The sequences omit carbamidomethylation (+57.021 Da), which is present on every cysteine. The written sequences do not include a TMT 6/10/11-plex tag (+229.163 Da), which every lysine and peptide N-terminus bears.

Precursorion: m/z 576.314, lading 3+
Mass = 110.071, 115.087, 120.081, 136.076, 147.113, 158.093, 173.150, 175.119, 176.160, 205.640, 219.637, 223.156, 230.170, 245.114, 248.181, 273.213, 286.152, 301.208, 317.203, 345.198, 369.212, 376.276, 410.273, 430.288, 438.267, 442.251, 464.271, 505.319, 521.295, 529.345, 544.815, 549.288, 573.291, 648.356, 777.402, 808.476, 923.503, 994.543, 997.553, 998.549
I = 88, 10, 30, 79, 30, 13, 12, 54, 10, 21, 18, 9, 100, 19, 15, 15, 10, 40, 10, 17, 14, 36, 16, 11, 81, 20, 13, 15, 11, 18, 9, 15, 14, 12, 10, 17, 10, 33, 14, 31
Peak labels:
175.119 y1 +R
529.345 y4 +LLQ
301.208 b1 +A
438.267 b2 +H
219.637 b2++
369.212 b5++ +LAD
158.093 y1-NH3
286.152 y2-NH3
273.213 a1
410.273 a2
110.071 H immonium
230.170 intact tag
Peptide call: AHLADTGSTDLLQR, probability 90%
Calculated monoisotopic mass: 1725.9213 Da | Intensity explained: 47% | Bonds covered: 5 of 13 | Neutral mass: 1725.920 Da

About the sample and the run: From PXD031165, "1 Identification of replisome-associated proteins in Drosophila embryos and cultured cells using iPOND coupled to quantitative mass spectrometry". This one is from Drosophila melanogaster. Experimental condition: extract: iPOND streptavidin pull-down of EdU-labelled nascent chromatin; multiplexed conditions: EdU pulse and thymidine chase replicates. The protease used was trypsin. Acquired with HCD fragmentation.